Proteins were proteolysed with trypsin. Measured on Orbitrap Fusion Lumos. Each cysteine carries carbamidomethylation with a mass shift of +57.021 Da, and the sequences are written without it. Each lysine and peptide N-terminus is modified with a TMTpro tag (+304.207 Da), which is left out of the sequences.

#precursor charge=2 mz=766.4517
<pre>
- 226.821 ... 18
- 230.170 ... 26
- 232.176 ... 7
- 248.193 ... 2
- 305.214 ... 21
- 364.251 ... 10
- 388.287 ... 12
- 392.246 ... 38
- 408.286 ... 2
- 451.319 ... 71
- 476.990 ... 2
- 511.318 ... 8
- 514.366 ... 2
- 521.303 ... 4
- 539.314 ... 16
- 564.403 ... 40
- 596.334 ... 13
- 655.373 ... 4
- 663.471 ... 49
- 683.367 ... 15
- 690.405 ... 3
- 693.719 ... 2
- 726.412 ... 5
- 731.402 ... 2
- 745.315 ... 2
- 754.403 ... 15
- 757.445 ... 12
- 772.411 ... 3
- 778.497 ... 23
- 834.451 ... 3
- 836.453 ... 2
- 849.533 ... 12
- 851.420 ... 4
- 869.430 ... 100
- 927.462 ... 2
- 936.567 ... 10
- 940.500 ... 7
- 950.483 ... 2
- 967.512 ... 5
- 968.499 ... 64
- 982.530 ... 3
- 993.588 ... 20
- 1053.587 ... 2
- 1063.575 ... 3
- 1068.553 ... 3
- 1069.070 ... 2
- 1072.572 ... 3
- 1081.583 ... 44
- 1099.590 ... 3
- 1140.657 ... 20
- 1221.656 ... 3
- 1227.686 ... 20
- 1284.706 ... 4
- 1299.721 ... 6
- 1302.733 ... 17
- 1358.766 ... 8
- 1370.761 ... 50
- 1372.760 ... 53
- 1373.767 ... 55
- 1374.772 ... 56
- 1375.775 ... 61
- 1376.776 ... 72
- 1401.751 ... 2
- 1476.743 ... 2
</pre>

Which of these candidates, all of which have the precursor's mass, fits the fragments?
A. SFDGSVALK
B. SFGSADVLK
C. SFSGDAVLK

It is B, SFGSADVLK.

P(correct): 0.99
Fragment annotation: 305.214 [intact tag]; 364.251 [a1]; 392.246 [b1]; 451.319 [y1]; 511.318 [a2]; 521.303 [b2-18]; 539.314 [b2]; 564.403 [y2]; 596.334 [b3]; 655.373 [a4]; 663.471 [y3]; 683.367 [b4]; 726.412 [a5]; 754.403 [b5]; 757.445 [parent-18^2+]; 778.497 [y4]; 849.533 [y5]; 851.420 [b6-18]; 869.430 [b6]; 936.567 [y6]; 940.500 [a7]; 950.483 [b7-18]; 968.499 [b7]; 993.588 [y7]; 1053.587 [a8]; 1063.575 [b8-18]; 1081.583 [b8]; 1140.657 [y8]